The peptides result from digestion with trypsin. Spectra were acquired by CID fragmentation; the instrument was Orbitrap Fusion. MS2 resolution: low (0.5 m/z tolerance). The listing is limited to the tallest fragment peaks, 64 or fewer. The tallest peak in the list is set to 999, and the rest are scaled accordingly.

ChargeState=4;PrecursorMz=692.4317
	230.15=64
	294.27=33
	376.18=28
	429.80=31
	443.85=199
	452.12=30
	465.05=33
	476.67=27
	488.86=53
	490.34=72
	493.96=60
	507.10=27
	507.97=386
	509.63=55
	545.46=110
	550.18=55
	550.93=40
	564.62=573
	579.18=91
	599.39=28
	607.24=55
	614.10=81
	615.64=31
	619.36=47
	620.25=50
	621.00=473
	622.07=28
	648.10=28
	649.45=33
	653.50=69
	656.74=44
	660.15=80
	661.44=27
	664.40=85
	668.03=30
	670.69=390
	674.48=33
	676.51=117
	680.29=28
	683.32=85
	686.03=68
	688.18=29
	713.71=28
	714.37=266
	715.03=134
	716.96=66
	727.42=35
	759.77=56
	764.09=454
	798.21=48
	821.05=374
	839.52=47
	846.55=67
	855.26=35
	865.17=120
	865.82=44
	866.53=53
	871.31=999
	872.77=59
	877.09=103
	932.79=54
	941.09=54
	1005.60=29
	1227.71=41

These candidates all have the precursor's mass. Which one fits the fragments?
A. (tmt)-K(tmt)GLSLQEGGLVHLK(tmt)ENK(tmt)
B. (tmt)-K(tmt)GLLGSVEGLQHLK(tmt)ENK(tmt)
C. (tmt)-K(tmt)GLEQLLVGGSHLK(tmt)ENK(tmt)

C. How many b and y ions does each candidate match? 14 for A, 18 for B and 25 for C.

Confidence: very strong
Peak identities:
  376.18 y1
  490.34 y2
  619.36 y3
  545.46 y5^2
  614.10 y6^2
  686.03 y8^2
  714.37 y9^2
  764.09 y10^2
  877.09 y12^2
  941.09 y13^2
  1005.60 y14^2
  443.85 b4^2
  507.97 b5^2
  564.62 b6^2
  621.00 b7^2
  670.69 b8^2
  839.52 b12^2
  579.18 y12-H2O^3